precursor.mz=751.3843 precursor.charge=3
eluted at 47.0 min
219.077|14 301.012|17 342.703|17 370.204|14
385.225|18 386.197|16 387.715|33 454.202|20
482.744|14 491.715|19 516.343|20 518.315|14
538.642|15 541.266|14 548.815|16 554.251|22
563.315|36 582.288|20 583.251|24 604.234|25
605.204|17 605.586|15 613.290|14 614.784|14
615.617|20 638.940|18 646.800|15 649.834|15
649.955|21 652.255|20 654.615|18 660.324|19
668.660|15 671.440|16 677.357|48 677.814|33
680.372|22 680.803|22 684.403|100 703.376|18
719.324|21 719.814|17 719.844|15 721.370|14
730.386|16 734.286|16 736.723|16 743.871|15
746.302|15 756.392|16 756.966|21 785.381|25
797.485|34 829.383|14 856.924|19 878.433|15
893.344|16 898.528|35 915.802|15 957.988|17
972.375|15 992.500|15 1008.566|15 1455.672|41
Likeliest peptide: KGTYLNPM(ox)AM(ox)SQTLPALQQK (0.90)
Formula: C97H162N26O31S2 | Precursor error: -1.3 ppm
Peak identities: 342.70 [y6 2+] | 386.20 [y3-NH3] | 387.72 [b7 2+] | 563.32 [b5] | 660.32 [b6-NH3] | 677.36 [b6] | 677.81 [b12 2+] | 684.40 [y6] | 719.32 [b13-H2O 2+] | 719.81 [b13-NH3 2+] | 756.39 [b7-H2O] | 797.49 [y7] | 898.53 [y8] | 992.50 [b9] | 1008.57 [y9-H2O] | 1455.67 [b13]

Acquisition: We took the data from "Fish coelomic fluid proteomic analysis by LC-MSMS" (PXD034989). The protease used was trypsin. The data come from timsTOF Pro.